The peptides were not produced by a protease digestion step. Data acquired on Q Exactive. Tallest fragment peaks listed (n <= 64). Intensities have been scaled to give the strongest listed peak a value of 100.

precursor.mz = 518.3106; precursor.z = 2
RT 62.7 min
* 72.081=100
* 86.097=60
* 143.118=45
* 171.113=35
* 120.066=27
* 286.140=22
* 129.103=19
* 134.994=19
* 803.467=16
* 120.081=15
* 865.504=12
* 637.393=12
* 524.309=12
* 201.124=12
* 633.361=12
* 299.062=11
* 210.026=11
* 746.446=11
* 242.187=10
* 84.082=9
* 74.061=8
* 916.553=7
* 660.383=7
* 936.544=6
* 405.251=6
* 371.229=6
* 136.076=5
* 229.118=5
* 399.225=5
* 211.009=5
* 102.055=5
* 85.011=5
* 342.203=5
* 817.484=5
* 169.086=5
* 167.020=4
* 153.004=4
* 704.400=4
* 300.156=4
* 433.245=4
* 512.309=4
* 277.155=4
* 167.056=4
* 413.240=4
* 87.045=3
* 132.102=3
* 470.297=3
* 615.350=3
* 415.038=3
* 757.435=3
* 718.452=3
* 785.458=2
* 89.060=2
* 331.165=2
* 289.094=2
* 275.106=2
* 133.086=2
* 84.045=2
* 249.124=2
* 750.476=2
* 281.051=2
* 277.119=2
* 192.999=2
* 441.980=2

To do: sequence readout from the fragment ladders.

From precursor m/z 518.3106 and charge 2+, the neutral mass comes to 1034.607 Da.

y ladder, read from the C-terminal end, beginning with water plus a proton (19.018):
y1 120.066: +101.048 = T
y? 524.309: +404.243 = residues left unassigned
y? 637.393: +113.084 = L/I
y? 750.476: +113.083 = L/I
y? 865.504: +115.028 = D
y? 936.544: +71.040 = A
MH+ - last y ion: 99.07 = V

In the b series, reading runs from the N-terminus and begins at a proton (1.007):
b2 171.113: +170.106 = a mass that would fit A + V, or G + L/I
b3 286.140: +115.027 = D
b4 399.225: +113.085 = L/I
b5 512.309: +113.084 = L/I
b7 803.467: +291.158 = a mass that would fit K + Y
b8 916.553: +113.086 = L/I
Difference between MH+ less water and the last b ion: 101.05 = T

Sequence with mass gaps: VADLL{291.158}LT. Each L may be isoleucine.

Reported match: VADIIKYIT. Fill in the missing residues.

291.158 = KY (calculated 291.158)
Total: 1034.601 Da calculated, 1034.607 Da from the precursor.

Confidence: near certain
Peaks accounted for:
120.066: y1
524.309: y4
637.393: y5
750.476: y6
865.504: y7
936.544: y8
171.113: b2
286.140: b3
399.225: b4
512.309: b5
803.467: b7
916.553: b8
102.055: y1-H2O
785.458: b7-H2O
143.118: a2
371.229: a4
201.124: internal-DI-CO
229.118: internal-DI
242.187: internal-IK
277.155: internal-YI
300.156: internal-ADI
342.203: internal-DII
405.251: internal-IKY
413.240: internal-ADII
470.297: internal-DIIK
72.081: immonium V
74.061: immonium T
84.082: immonium K-NH3
86.097: immonium L/I
136.076: immonium Y